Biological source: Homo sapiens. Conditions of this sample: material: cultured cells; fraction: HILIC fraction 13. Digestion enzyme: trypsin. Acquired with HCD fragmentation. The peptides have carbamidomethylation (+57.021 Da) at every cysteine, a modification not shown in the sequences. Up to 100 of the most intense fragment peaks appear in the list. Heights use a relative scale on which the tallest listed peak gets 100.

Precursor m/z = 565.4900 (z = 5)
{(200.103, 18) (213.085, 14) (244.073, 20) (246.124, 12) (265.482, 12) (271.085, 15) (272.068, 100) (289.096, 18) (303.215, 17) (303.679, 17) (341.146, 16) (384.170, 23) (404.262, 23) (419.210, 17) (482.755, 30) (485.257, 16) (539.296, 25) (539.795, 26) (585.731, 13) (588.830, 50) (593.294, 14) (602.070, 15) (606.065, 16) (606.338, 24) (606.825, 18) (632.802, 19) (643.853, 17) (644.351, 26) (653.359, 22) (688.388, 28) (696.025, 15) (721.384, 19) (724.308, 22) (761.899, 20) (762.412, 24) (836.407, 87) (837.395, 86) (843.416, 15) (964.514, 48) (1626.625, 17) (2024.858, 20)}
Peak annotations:
303.215  y2 +KR
404.262  y3 +T
303.679  y5^2+ +TT
721.384  y6 +D
836.407  y7 +D
964.514  y8 +K
482.755  y8^2+
539.296  y9^2+ +L
588.830  y10^2+ +V
653.359  y11^2+ +Q(deam)
762.412  y13^2+ +FA
485.257  y21^5+
289.096  b2 +QC
644.351  y11-H2O^2+
271.085  b2-H2O
272.068  b2-NH3
384.170  b3-H2O
724.308  b6-H2O
837.395  b7-H2O
213.085  internal PD
341.146  internal PDQ
539.795  y9^2+ isotope
Possible peptides:
#1 QCLPDQLKDTTFAQ(deam)VLKDDTTTKR 85%
Molecular formula: C120H199N33O43S
Calculated monoisotopic mass: 2822.4120 Da
Error: +0.6 ppm
Cleavages seen: 12 of 23
Taxon: Homo sapiens
Neutral mass: 2822.414 Da